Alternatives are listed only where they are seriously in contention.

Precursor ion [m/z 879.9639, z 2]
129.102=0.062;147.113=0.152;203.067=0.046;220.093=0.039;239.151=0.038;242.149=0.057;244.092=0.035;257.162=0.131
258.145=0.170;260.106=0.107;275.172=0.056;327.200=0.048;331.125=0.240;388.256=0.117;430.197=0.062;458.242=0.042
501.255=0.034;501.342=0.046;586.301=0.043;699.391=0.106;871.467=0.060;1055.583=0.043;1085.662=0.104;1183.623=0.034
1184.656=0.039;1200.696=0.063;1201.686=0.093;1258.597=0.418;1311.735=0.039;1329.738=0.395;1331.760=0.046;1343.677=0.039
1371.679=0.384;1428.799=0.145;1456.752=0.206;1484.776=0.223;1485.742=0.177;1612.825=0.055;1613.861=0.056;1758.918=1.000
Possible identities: {"SDQVEDSIRVEILQK": "firm"}
Mass error: -1.5 ppm
Explained intensity: 77%
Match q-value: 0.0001
Protein's organism: Trichoplusia ni
Precursor neutral mass: 1757.913 Da
Residues whose order the peaks leave open: S1-D2, S7-E11
Explained peaks: y1 (147.113); y2 (275.172); y3 (388.256); y4 (501.342); y9 (1085.662); y10 (1200.696); y11 (1329.738); y12 (1428.799); b2 (203.067); b3 (331.125); b4 (430.197); b11 (1258.597); b12 (1371.679); b13 (1484.776); b14 (1612.825); y1-18 (129.102); y2-18 (257.162); y2-17 (258.145); y11-18 (1311.735); a12 (1343.677); prec (1758.918); int. LQ (242.149); int. DQ (244.092)

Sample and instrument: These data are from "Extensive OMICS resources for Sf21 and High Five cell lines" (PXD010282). Organisms in this study: Spodoptera frugiperda and Trichoplusia ni. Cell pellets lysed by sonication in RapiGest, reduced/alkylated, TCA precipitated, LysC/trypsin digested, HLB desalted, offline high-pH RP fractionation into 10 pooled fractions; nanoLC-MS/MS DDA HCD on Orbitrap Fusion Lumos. Sample details: strain: High Five; material: cells; extract: tryptic peptides, high pH reversed-phase prefractionated; method: MaxQuant Andromeda peak list, HCD FTMS. The protein sample was treated with trypsin for digestion. The peak lists were processed by MaxQuant, which moves fragments of known charge to their 1+ m/z.